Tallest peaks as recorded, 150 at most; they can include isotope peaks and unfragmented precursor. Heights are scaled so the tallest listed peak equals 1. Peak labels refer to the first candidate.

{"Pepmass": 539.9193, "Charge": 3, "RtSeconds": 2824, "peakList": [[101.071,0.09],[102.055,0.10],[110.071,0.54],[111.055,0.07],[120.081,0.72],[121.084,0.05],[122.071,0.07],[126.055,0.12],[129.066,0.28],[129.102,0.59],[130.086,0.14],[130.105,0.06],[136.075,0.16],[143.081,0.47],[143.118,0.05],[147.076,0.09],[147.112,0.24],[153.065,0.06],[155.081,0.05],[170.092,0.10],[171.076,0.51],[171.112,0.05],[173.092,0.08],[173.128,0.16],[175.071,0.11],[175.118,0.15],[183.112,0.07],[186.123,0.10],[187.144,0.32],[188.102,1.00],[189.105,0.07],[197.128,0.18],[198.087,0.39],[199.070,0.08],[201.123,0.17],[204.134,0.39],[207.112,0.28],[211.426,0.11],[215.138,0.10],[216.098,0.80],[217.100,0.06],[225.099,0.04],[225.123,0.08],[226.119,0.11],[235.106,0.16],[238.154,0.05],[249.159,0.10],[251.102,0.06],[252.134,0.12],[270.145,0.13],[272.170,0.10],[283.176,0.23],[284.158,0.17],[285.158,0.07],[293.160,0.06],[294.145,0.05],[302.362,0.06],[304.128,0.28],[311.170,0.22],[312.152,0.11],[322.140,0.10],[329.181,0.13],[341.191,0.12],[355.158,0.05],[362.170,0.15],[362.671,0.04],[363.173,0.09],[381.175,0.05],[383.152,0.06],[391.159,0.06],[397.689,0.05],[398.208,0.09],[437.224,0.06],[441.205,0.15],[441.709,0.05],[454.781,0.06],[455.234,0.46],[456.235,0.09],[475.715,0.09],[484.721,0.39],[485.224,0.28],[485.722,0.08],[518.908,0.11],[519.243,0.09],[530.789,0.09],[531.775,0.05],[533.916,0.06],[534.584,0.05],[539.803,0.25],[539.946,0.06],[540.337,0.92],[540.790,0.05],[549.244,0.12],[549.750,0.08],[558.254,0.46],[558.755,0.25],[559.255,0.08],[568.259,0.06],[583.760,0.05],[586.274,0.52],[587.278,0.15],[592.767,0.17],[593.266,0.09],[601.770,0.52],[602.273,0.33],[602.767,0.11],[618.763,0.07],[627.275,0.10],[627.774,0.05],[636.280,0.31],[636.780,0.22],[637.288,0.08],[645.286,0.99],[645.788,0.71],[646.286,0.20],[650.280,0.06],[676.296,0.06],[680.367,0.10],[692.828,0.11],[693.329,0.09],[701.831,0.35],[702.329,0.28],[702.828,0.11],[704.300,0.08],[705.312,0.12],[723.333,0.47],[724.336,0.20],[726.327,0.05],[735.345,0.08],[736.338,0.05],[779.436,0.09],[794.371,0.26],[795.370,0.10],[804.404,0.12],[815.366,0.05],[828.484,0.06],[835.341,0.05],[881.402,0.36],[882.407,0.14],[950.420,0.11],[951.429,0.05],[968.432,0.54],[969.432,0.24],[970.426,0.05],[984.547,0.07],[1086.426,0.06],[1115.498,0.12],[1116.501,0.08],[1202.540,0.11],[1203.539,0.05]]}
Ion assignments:
| m/z | ion |
|---|---|
| 147.112 | y1 |
| 204.134 | y2 |
| 341.191 | y3 |
| 455.234 | y5 |
| 586.274 | y6 |
| 723.333 | y7 |
| 362.170 | y7++ |
| 794.371 | y8 |
| 397.689 | y8++ |
| 881.402 | y9 |
| 441.205 | y9++ |
| 968.432 | y10 |
| 484.721 | y10++ |
| 1115.498 | y11 |
| 558.254 | y11++ |
| 1202.540 | y12 |
| 601.770 | y12++ |
| 645.286 | y13++ |
| 701.831 | y14++ |
| 216.098 | b2 |
| 329.181 | b3 |
| 129.102 | y1-H2O |
| 130.086 | y1-NH3 |
| 186.123 | y2-H2O |
| 950.420 | y10-H2O |
| 475.715 | y10-H2O++ |
| 549.244 | y11-H2O++ |
| 592.767 | y12-H2O++ |
| 636.280 | y13-H2O++ |
| 692.828 | y14-H2O++ |
| 198.087 | b2-H2O |
| 199.070 | b2-NH3 |
| 311.170 | b3-H2O |
| 312.152 | b3-NH3 |
| 188.102 | a2 |
| 533.916 | prec-H2O+++ |
| 147.076 | int. SS-CO |
| 173.128 | int. LS-CO |
| 175.071 | int. SS |
| 183.112 | int. LS-H2O |
| 187.144 | int. TL-CO |
| 197.128 | int. TL-H2O |
| 201.123 | int. LS |
| 207.112 | int. SF-CO |
| 215.138 | int. TL |
| 217.100 | int. SF-H2O |
| 235.106 | int. SF |
| 304.128 | int. SSF-H2O |
| 322.140 | int. SSF |
| 383.152 | int. HMGG |
| 110.071 | imm. H |
| 120.081 | imm. F |
| 121.084 | imm. F isotope |
| 130.105 | y1-H2O isotope |
| 189.105 | a2 isotope |
| 362.671 | y7++ isotope |
| 441.709 | y9++ isotope |
| 456.235 | y5 isotope |
| 485.224 | y10++ isotope |
| 485.722 | y10++ 2nd isotope |
| 549.750 | y11-H2O++ isotope |
| 558.755 | y11++ isotope |
| 559.255 | y11++ 2nd isotope |
| 587.278 | y6 isotope |
| 593.266 | y12-H2O++ isotope |
| 602.273 | y12++ isotope |
| 602.767 | y12++ 2nd isotope |
| 636.780 | y13-H2O++ isotope |
| 637.288 | y13-H2O++ 2nd isotope |
| 645.788 | y13++ isotope |
| 646.286 | y13++ 2nd isotope |
| 693.329 | y14-H2O++ isotope |
| 702.329 | y14++ isotope |
| 702.828 | y14++ 2nd isotope |
| 724.336 | y7 isotope |
| 795.370 | y8 isotope |
| 882.407 | y9 isotope |
| 951.429 | y10-H2O isotope |
| 969.432 | y10 isotope |
| 970.426 | y10 2nd isotope |
| 1116.501 | y11 isotope |
| 1203.539 | y12 isotope |
Sequence: NTLSSFSSAHMGGHGK (99%)
Modified residues: none
Formula: C67H104N22O23S
Calculated mass: 1616.7365 Da
Precursor mass error: -0.3 ppm
Matched intensity: 72%
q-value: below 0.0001
Stretches of unproven order: N1-T2

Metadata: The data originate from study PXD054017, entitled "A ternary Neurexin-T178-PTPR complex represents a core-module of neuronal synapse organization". The study's record names Mus musculus and Rattus norvegicus. Recorded for this sample: material: brain membrane fraction; treatment: none (input membranes); method: Q Exactive HF-X, HCD top25. The digestion used trypsin. Acquired with HCD fragmentation.